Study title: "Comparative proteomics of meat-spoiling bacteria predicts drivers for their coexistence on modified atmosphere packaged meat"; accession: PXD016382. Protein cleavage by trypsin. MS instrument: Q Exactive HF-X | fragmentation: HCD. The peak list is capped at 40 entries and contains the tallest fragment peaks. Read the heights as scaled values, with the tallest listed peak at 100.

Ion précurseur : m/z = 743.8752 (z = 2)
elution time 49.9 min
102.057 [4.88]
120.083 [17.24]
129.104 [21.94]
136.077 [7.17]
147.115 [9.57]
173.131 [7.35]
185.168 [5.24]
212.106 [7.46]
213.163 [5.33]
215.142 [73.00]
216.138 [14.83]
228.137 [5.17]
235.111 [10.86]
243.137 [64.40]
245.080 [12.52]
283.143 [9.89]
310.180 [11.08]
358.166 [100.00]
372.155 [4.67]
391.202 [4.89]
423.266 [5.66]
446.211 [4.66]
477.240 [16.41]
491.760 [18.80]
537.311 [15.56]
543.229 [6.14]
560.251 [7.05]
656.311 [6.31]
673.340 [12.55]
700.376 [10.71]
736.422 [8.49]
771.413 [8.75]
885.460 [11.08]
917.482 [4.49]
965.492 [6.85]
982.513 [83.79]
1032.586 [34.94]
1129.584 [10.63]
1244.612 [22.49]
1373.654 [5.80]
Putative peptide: IEDFPNAYNLYK (99%)
Calculated monoisotopic mass: 1485.7140 Da; Precursor mass error: +14.7 ppm; Share of listed intensity explained: 84%; Bond coverage: 11 of 11; From protein: Capsular biosynthesis protein (CKN69_01935, A0A7Z8G6P2); Taxon: Carnobacterium divergens; Residues whose order the peaks leave open: none
Matched peaks:
m/z 102.057: imm. E
m/z 120.083: imm. F
m/z 129.104: y1-H2O
m/z 136.077: imm. Y
m/z 147.115: y1
m/z 212.106: internal-PN
m/z 215.142: a2
m/z 228.137: internal-NL
m/z 235.111: internal-AY
m/z 243.137: b2
m/z 245.080: internal-ED
m/z 283.143: internal-PNA
m/z 310.180: y2
m/z 358.166: b3
m/z 391.202: internal-YNL
m/z 423.266: y3
m/z 446.211: internal-PNAY
m/z 491.760: y8(2+)
m/z 537.311: y4
m/z 560.251: internal-PNAYN
m/z 673.340: internal-PNAYNL
m/z 700.376: y5
m/z 771.413: y6
m/z 885.460: y7
m/z 965.492: y8-NH3
m/z 982.513: y8
m/z 1129.584: y9
m/z 1244.612: y10
m/z 1373.654: y11